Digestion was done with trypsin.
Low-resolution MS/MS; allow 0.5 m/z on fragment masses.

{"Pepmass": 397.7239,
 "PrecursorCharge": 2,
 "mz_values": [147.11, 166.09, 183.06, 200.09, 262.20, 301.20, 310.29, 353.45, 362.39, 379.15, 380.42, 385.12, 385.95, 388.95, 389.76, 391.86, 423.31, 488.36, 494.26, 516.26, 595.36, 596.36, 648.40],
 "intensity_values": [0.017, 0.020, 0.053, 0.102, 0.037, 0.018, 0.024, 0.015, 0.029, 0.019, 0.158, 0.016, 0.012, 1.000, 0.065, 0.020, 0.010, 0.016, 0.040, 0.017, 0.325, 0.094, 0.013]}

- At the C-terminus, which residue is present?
  K, that is, lysine.

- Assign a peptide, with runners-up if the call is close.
  AQTALYK
Est. probability: 99%

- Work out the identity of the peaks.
  y_1 at 147.11, b_2-NH3 at 183.06, b_2 at 200.09, y_2 at 310.29, y_6^2 at 362.39, parent-H2O^2 at 388.95, y_3 at 423.31, y_4 at 494.26, y_5 at 595.36, y_5+i at 596.36, b_6 at 648.40

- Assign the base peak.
  The signal at m/z 388.95 corresponds to parent-H2O^2, namely the whole peptide after loss of water.

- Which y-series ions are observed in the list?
  y1, y2, y3, y4, y5 and y6.

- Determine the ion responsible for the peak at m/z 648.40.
  Ion b_6 is the peak at m/z 648.40: the first 6 residues (AQTALY), charge 1+.